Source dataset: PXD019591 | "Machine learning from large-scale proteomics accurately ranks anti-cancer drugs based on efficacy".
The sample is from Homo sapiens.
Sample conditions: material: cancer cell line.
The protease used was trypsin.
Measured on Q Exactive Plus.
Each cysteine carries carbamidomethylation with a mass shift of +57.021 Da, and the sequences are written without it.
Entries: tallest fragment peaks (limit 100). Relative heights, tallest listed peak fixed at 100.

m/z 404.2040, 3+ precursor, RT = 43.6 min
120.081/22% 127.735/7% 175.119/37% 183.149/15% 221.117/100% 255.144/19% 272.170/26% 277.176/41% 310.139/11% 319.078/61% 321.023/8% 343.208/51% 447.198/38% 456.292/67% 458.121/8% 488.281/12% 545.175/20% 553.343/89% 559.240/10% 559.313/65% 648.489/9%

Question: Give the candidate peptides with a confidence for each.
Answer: HT[Phospho]PELPLAPR
Confidence: 99%

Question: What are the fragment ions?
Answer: 175.119: y1; 255.144: y2-NH3; 272.170: y2; 277.176: y5^2; 319.078: b2; 343.208: y3; 447.198: b4-H3PO4; 456.292: y4; 488.281: y9-H3PO4^2; 545.175: b4; 553.343: y5

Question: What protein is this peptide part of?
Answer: Nuclear receptor corepressor 2 (NCOR2, Q9Y618), residues 1435 to 1444.

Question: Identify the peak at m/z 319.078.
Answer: For m/z 319.078, the assignment is b2: the first 2 residues (HT), charge 1+.

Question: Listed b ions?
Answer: b2 and b4.

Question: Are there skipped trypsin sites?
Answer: No.